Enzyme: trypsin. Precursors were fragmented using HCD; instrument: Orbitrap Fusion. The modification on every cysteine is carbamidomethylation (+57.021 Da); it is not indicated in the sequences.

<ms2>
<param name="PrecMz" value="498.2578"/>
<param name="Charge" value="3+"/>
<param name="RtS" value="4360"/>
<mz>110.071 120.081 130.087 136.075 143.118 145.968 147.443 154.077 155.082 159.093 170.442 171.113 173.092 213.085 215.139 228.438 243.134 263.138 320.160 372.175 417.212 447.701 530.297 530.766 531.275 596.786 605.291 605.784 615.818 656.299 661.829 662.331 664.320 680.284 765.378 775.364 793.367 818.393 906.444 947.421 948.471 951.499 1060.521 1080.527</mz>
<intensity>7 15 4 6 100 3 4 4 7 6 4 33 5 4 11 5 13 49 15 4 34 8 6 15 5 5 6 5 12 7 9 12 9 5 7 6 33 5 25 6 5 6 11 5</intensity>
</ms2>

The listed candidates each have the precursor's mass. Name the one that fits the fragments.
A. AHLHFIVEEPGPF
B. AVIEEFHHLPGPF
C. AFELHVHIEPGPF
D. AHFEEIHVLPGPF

B fits best.

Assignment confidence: near certain, 99%
Ion assignments: 110.071 (Imm-H), 120.081 (Imm-F), 143.118 (a2+), 155.082 (int(PG)), 171.113 (b2+), 215.139 (int(IE-CO)), 243.134 (int(IE)), 263.138 (y2+), 320.160 (y3+), 372.175 (int(IEE)), 417.212 (y4+), 530.297 (y5+), 605.291 (y10++), 615.818 (b11++), 661.829 (y11++), 662.331 (y11++ 13C), 1080.527 (y9+)